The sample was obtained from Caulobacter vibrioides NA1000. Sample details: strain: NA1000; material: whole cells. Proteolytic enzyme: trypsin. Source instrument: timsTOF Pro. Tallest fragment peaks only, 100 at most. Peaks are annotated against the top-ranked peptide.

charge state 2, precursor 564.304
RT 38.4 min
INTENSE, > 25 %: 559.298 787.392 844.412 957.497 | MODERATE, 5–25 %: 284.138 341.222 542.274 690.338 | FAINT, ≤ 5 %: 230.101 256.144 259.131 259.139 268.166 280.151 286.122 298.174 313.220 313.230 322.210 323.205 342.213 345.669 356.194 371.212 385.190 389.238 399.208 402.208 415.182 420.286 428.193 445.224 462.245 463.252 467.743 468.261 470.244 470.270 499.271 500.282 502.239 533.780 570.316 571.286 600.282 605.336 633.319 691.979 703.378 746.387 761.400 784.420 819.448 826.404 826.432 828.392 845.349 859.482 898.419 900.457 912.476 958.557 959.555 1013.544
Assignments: 462.25 (y3 +WTR) | 559.30 (y4 +P) | 690.34 (y5 +M) | 345.67 (y5 2+) | 787.39 (y6 +P) | 844.41 (y7 +G) | 957.50 (y8 +L) | 341.22 (b4) | 259.14 (y2-NH3) | 445.22 (y3-NH3) | 542.27 (y4-NH3) | 385.19 (y6-H2O 2+) | 826.40 (y7-H2O) | 470.24 (y8-H2O 2+) | 323.21 (b4-H2O) | 256.14 (internal-PW-CO) | 268.17 (internal-LGP) | 284.14 (internal-PW) | 286.12 (internal-GPM) | 399.21 (internal-LGPM) | 415.18 (internal-MPW)
Candidate peptides: {"AVLGPMPWTR": "99%"}
Formula: C52H82N14O12S; Theoretical neutral mass: 1126.5957 Da; Protein's organism: Caulobacter vibrioides; Neutral mass: 1126.593 Da